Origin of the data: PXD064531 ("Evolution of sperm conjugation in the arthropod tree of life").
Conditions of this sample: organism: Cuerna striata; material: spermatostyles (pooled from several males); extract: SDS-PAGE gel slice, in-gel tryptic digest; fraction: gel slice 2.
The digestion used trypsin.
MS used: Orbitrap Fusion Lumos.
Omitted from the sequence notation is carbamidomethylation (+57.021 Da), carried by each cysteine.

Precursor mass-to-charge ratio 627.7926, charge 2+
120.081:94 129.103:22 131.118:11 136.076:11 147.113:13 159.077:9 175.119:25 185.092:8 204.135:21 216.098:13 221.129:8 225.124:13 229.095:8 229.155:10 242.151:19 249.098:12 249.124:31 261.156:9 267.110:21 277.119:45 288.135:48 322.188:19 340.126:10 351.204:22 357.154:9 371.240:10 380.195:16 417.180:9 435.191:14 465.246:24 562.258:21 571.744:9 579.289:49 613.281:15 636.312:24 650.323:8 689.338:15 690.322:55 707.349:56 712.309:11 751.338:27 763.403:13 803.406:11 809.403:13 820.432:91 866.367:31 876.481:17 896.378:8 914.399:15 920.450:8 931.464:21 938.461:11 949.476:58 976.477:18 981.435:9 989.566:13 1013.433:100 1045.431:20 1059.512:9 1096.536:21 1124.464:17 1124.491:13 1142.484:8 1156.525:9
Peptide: IQFDDNAEFR [99%]
Chemical formula: C55H79N15O19
Monoisotopic mass: 1253.5677 Da
Share of listed intensity explained: 26%
Bonds covered: 6 of 9
Protein: Succinate--CoA ligase [GDP-forming] subunit beta, mitochondrial (g.39815, A0A1B6H359)
Location: 255-264
Residues whose order the peaks leave open: I1-Q2, N6-E8
Peak labels: {"y_8": 1013.43, "imm(F)": 120.08, "y_7": 866.37, "y_6": 751.34, "y_1": 175.12, "y_5": 636.31, "b_2": 242.15, "y_2": 322.19, "y_9-NH3": 1124.46, "b_2-NH3": 225.12}